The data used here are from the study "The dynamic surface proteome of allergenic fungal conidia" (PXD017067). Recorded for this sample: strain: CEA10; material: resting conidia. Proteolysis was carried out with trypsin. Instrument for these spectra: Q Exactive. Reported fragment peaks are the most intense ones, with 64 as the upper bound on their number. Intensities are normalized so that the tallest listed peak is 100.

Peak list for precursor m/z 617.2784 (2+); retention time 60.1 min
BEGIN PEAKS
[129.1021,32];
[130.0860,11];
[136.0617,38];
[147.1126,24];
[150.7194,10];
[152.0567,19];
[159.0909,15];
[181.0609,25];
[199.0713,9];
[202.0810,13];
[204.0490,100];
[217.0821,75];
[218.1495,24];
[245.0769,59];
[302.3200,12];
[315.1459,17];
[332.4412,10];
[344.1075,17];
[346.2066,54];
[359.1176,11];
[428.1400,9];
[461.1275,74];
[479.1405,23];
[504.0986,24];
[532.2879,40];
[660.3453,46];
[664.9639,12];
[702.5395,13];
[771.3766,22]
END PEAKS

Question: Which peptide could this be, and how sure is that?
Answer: DENSQGAWGAAK
Certainty: confident, 99%

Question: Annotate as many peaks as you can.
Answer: 129.1021: y1-H2O | 130.0860: y1-NH3 | 147.1126: y1 | 159.0909: imm W | 202.0810: NS internal | 217.0821: a2 | 218.1495: y2 | 245.0769: b2 | 315.1459: GAW internal | 346.2066: y4 | 359.1176: b3 | 428.1400: b4-H2O | 532.2879: y5 | 660.3453: y7 | 771.3766: y8-NH3

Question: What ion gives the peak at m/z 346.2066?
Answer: m/z 346.2066 corresponds to y4, i.e. the last 4 residues (GAAK), charge 1+.

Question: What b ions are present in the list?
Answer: b2 and b3.

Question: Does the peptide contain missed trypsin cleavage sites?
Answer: Count: 0.

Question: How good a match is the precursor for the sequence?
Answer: The mass error is +0.1 ppm, as the calculated m/z is 617.2784.